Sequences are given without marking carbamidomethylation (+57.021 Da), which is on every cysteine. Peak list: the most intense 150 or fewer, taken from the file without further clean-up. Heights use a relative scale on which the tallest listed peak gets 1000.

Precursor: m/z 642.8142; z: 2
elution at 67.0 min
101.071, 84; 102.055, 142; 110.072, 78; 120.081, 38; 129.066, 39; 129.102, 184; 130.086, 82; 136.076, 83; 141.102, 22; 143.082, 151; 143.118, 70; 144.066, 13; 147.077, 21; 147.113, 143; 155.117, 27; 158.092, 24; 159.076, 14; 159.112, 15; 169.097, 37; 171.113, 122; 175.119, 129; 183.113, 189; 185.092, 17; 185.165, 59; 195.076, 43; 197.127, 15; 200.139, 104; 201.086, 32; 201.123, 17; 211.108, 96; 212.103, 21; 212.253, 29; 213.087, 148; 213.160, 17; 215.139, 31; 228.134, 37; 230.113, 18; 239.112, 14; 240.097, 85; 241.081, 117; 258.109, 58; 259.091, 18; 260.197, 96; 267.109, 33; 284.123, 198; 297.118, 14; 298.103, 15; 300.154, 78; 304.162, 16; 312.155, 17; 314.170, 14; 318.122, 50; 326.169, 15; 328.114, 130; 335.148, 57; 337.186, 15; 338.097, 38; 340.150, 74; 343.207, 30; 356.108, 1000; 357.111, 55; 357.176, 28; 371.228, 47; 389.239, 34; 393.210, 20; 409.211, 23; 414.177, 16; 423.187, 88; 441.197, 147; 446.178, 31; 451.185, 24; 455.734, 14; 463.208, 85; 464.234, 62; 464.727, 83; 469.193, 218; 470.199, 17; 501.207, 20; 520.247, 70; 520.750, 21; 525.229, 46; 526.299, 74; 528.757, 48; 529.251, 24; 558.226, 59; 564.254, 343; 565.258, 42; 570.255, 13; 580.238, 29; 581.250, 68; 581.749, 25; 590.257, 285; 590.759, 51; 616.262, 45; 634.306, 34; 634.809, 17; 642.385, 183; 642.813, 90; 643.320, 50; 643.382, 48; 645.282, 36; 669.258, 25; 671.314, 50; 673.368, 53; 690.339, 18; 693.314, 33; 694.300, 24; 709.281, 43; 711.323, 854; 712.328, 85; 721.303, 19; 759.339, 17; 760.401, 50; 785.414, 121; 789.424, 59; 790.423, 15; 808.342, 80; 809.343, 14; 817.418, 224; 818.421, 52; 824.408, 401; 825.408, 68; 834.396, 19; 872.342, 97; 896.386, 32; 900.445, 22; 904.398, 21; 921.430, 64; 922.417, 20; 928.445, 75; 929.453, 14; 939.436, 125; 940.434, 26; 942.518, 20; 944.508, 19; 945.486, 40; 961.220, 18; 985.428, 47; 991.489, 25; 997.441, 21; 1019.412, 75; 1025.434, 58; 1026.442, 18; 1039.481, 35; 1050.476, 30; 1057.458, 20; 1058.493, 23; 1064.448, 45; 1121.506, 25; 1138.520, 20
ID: [-17.0265]-QVEQGSFHELK
Estimated confidence: 99%
PTMs: cyclisation to pyroglutamate on the N-terminus; Explained intensity: 25%; Bond coverage: 9 of 10; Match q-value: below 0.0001; Protein match: Integrin beta-4 (Itgb4, A2A863); Taxon: Mus musculus
Interpreted peaks:
ion	m/z
y1 +K	147.113
y2 +L	260.197
y3 +E	389.239
y4 +H	526.299
y5 +F	673.368
y5^2	337.186
y6 +S	760.401
y7 +G	817.418
y7^2	409.211
y8 +Q	945.486
b2 +[-17.0265]-QV	211.108
b3 +E	340.150
b5 +QG	525.229
b7 +SF	759.339
b8 +H	896.386
b9 +E	1025.434
b10 +L	1138.520
y1-H2O	129.102
y1-NH3	130.086
y3-H2O	371.228
y8-NH3	928.445
y8-H2O^2	464.234
y8-NH3^2	464.727
y9-H2O^2	528.757
y9-NH3^2	529.251
b4-NH3	451.185
a2	183.113
a3	312.155
a9	997.441
precursor-NH3^2	634.306
precursor^2	642.813
int. VEQ	357.176
int. FHE	414.177
int. SFHE	501.207
imm(Q)	101.071
imm(E)	102.055
imm(H)	110.072
imm(F)	120.081
precursor-NH3^2 iso1	634.809
precursor^2 iso1	643.320
y7 iso1	818.421
y8-NH3 iso1	929.453
b9 iso1	1026.442

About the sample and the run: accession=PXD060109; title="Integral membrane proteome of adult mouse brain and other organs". Source species: Mus musculus. Digestion protease: trypsin.